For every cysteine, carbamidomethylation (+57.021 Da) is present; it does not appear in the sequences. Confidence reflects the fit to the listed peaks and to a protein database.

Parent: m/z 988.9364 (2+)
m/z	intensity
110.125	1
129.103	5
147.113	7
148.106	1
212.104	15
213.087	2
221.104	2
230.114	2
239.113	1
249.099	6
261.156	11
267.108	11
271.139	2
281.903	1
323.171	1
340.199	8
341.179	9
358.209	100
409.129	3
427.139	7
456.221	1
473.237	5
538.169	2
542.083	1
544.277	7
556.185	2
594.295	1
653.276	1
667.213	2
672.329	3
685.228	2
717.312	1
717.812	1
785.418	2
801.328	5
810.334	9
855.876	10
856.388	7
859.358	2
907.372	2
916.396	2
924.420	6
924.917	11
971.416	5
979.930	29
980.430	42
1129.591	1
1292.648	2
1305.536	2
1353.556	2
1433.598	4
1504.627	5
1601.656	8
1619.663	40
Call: EHCEEYGRMLQADPNK, confident
Elemental formula: C81H125N25O29S2 | Calculated mass: 1975.8516 Da | Intensity explained: 92% | Source protein: RNA-splicing ligase RtcB homolog (RTCB, Q9Y3I0) | Protein positions: 191-206 | Protein's organism: Homo sapiens | Neutral mass: 1975.858 Da | Order taken from the database: G7-M9
Fragment matches:
ion	m/z
y1	147.113
y2	261.156
y3	358.209
y4	473.237
y5	544.277
y6	672.329
y7	785.418
y10	1129.591
y11	1292.648
y14++	855.876
y15++	924.420
b2	267.108
b3	427.139
b4	556.185
b5	685.228
b10	1305.536
b10++	653.276
b11	1433.598
b11++	717.312
b12	1504.627
b13	1619.663
b13++	810.334
y1-H2O	129.103
y3-H2O	340.199
y3-NH3	341.179
b2-H2O	249.099
b3-H2O	409.129
b4-H2O	538.169
b5-H2O	667.213
b13-H2O	1601.656
b13-H2O++	801.328
b15-NH3++	907.372
a2	239.113
p-H2O++	979.930
p-NH3++	980.430
internal-PN	212.104
internal-DP	213.087
b11++ iso1	717.812
y15++ iso1	924.917

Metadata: The sample was prepared from Homo sapiens. Recorded for this sample: material: colorectal tissue, microdissected cells (FFPE); clinical group: cancer. Protein cleavage by trypsin. The spectra were recorded with HCD fragmentation.